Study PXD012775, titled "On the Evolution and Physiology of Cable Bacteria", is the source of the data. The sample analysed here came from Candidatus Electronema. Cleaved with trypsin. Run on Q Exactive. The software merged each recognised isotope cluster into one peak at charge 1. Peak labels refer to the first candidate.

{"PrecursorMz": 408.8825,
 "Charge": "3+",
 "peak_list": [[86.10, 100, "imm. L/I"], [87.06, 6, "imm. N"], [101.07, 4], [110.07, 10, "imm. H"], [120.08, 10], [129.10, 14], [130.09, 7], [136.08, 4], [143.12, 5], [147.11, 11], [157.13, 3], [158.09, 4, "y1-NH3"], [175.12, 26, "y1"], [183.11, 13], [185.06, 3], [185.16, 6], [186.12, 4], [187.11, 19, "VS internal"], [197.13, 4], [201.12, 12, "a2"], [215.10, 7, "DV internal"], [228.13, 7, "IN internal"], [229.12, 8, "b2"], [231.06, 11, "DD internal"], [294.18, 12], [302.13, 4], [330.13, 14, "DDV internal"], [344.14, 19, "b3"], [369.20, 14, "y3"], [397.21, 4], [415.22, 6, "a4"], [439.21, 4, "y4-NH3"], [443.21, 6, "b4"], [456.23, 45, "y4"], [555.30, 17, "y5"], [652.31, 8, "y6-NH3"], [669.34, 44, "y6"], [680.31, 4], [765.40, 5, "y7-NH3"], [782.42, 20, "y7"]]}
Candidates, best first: {"LDDVINVSGHR": "near certain, 99%"}
Modifications: none
Theoretical neutral mass: 1223.6258 Da
Precursor mass error: -0.1 ppm
Bonds covered: 8 of 10
From protein: Acetyl-coenzyme A synthetase (acsA, A0A521FZI6)